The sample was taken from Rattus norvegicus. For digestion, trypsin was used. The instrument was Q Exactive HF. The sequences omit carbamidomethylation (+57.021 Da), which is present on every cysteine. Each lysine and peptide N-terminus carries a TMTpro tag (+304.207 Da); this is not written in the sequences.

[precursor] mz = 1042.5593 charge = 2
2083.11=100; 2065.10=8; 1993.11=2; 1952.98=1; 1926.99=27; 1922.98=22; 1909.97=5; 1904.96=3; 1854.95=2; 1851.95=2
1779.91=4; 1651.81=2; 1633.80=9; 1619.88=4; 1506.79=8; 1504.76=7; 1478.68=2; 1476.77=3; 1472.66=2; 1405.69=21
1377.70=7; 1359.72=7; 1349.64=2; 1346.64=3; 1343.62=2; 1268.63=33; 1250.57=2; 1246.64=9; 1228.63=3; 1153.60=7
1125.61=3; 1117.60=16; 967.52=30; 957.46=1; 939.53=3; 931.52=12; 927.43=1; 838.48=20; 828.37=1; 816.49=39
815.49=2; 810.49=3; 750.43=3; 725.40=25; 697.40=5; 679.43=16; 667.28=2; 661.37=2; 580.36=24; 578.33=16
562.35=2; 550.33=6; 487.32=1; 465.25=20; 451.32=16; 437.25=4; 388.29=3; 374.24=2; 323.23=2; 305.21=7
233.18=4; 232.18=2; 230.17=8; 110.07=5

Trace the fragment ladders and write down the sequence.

The precursor has m/z 1042.5593 and charge 2+, which gives a neutral mass of 2083.104 Da.

y series (read from the C-terminus; start 19.018, water plus a proton):
y1 451.32: +432.30 = K(+304.21)
y2 580.36: +129.04 = E
y3 679.43: +99.07 = V
y4 816.49: +137.06 = H
y5 931.52: +115.03 = D
y6 1117.60: +186.08 = W
y7 1246.64: +129.04 = E
y8 1359.72: +113.08 = L/I
y9 1506.79: +147.07 = F
y10 1619.88: +113.09 = L/I
What is left from the last y ion to MH+: 464.23 = C(+57.02) with the terminal +304.21

b series from the N-terminal end, starting value H+ (1.007):
b1 465.25: +464.24 = C(+57.02) with the terminal +304.21
b2 578.33: +113.08 = L/I
b3 725.40: +147.07 = F
b4 838.48: +113.08 = L/I
b5 967.52: +129.04 = E
b6 1153.60: +186.08 = W
b7 1268.63: +115.03 = D
b8 1405.69: +137.06 = H
b9 1504.76: +99.07 = V
b10 1633.80: +129.04 = E
End of the b ladder to MH+ - H2O: 432.30 = K(+304.21)

Spectrum assigned to CIFLEWDHVEK (calc. 2083.106 Da). The masses do not tell L from I, so that choice is not read from the ladders.

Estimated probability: 0.99
Matched peaks:
m/z 451.32: y1+
m/z 580.36: y2+
m/z 679.43: y3+
m/z 816.49: y4+
m/z 931.52: y5+
m/z 1117.60: y6+
m/z 1246.64: y7+
m/z 1359.72: y8+
m/z 1506.79: y9+
m/z 1619.88: y10+
m/z 465.25: b1+
m/z 578.33: b2+
m/z 725.40: b3+
m/z 838.48: b4+
m/z 967.52: b5+
m/z 1153.60: b6+
m/z 1268.63: b7+
m/z 1405.69: b8+
m/z 1504.76: b9+
m/z 1633.80: b10+
m/z 562.35: y2-H2O+
m/z 1228.63: y7-H2O+
m/z 437.25: a1+
m/z 550.33: a2+
m/z 697.40: a3+
m/z 810.49: a4+
m/z 939.53: a5+
m/z 1125.61: a6+
m/z 1377.70: a8+
m/z 1476.77: a9+
m/z 110.07: immonium H
m/z 305.21: tag ion